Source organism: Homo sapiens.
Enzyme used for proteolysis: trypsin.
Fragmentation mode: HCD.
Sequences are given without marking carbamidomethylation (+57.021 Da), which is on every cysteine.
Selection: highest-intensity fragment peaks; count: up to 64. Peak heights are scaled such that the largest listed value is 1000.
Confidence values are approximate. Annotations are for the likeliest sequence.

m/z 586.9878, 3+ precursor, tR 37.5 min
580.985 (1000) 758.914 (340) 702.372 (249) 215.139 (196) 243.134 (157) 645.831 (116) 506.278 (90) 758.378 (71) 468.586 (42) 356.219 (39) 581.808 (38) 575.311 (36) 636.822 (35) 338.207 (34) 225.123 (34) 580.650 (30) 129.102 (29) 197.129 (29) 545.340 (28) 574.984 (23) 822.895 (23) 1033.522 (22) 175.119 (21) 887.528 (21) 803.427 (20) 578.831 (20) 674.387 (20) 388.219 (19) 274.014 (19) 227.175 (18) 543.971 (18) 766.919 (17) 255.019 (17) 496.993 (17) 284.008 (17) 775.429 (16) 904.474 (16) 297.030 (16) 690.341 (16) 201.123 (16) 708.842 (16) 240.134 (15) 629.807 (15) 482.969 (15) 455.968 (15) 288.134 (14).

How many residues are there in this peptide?
Its length is 14 residues.

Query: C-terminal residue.
Arginine, written R.

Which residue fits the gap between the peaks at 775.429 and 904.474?
The observed gap, 129.045, agrees with the residue mass of glutamate (E), 129.043.

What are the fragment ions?
| m/z | ion |
|---|---|
| 175.12 | y1 |
| 215.14 | a2 |
| 225.12 | b2-18 |
| 227.18 | internal-II |
| 243.13 | b2 |
| 338.21 | b3-18 |
| 356.22 | b3 |
| 388.22 | y6^2+ |
| 468.59 | y11^3+ |
| 506.28 | y12^3+ |
| 543.97 | y13^3+ |
| 545.34 | y4 |
| 580.99 | p-18^3+ |
| 636.82 | y10-18^2+ |
| 645.83 | y10^2+ |
| 674.39 | y5 |
| 702.37 | y11^2+ |
| 758.91 | y12^2+ |
| 775.43 | y6 |
| 904.47 | y7 |
| 1033.52 | y8 |

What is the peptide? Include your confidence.
Q[+0.9840]IILEKEETEELKR
Est. probability: 99%
Alternatives: none close